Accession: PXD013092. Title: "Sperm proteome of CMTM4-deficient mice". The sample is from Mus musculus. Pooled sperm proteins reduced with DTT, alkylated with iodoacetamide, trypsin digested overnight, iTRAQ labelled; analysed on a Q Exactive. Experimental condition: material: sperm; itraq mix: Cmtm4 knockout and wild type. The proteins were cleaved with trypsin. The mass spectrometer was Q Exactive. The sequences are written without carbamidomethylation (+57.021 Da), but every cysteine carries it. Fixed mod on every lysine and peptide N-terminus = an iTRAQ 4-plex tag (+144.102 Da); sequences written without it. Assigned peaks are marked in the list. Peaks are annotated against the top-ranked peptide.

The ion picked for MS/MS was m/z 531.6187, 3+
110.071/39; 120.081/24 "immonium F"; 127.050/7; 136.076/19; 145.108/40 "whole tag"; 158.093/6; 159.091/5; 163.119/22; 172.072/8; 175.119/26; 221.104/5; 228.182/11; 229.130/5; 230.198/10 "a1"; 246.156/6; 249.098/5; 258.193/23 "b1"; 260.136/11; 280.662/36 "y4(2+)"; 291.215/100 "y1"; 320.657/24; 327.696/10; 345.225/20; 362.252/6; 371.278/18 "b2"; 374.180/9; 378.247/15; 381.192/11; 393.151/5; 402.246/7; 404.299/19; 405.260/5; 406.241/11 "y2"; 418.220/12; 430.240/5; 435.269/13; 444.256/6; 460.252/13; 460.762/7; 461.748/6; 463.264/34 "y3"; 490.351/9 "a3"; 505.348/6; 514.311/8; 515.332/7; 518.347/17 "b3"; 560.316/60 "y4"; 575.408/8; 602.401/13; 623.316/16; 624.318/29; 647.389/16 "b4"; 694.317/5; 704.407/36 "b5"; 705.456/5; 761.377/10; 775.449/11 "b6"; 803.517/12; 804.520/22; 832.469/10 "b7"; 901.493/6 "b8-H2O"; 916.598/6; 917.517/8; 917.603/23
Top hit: LLFEGAGSNPGDK
Confidence: fairly confident, 90%
Not ruled out: n/a
Mods: only the fixed ones
Calculated monoisotopic mass: 1591.8450 Da
Precursor error: -6.7 ppm
Share of listed intensity explained: 46%
Cleavages seen: 11 of 12
Source protein: V-type proton ATPase subunit d 1 (Atp6v0d1, P51863)
Organism: Mus musculus